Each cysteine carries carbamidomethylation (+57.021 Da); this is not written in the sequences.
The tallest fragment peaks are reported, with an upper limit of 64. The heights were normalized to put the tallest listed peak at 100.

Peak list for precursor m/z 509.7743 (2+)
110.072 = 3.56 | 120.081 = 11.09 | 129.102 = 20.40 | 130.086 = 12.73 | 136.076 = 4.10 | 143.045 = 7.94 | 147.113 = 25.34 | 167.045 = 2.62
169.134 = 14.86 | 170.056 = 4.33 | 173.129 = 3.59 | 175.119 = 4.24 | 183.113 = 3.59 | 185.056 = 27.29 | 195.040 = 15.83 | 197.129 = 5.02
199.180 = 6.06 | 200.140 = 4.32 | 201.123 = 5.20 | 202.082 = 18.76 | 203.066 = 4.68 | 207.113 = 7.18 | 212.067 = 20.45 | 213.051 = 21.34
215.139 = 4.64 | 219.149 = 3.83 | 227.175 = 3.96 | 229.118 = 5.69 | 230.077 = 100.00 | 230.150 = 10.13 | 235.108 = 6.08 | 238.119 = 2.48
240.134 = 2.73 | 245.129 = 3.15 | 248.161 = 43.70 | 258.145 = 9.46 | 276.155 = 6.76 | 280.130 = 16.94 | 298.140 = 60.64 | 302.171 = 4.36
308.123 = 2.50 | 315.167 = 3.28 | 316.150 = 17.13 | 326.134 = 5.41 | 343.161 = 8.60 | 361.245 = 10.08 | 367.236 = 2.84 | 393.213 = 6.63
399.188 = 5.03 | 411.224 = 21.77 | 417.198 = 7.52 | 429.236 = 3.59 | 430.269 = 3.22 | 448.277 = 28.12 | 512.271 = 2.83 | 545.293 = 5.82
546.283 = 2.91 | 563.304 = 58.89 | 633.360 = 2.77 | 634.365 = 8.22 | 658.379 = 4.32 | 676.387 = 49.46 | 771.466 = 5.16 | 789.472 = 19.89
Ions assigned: 147.113 [y1], 248.161 [y2], 361.245 [y3], 448.277 [y4], 563.304 [y5], 676.387 [y6], 789.472 [y7], 230.077 [b2], 343.161 [b3], 129.102 [y1-H2O], 130.086 [y1-NH3], 230.150 [y2-H2O], 430.269 [y4-H2O], 545.293 [y5-H2O], 546.283 [y5-NH3], 658.379 [y6-H2O], 771.466 [y7-H2O], 212.067 [b2-H2O], 213.051 [b2-NH3], 326.134 [b3-NH3], 202.082 [a2], 315.167 [a3], 173.129 [internal SL-CO], 183.113 [internal SL-H2O], 185.056 [internal DS-H2O], 197.129 [internal LT-H2O], 199.180 [internal LL-CO], 201.123 [internal SL], 203.066 [internal DS], 215.139 [internal LT], 227.175 [internal LL], 229.118 [internal LD], 298.140 [internal LDS-H2O], 302.171 [internal SLT], 316.150 [internal LDS], 417.198 [internal DSLT], 429.236 [internal LLDS]
Proposed sequence: DNLLDSLTK
How sure: firm, 99%
Other candidates: none
Modifications: none
Chemical formula: C43H75N11O17
Precursor mass error: -0.2 ppm
Intensity explained: 78%
Bonds covered: 7 of 8
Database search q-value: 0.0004

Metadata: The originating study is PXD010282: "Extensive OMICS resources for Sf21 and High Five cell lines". Species listed for the study: Spodoptera frugiperda and Trichoplusia ni. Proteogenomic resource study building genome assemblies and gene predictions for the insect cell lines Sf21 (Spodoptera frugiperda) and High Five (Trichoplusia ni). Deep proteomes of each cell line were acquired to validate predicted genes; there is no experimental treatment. Experimental condition: strain: Sf21; material: cells; extract: tryptic peptides, high pH reversed-phase prefractionated; method: MaxQuant Andromeda peak list, HCD FTMS. Proteins were cut into peptides with trypsin. Peaks come from MaxQuant's processed lists, in which most multiply charged fragments are given as 1+.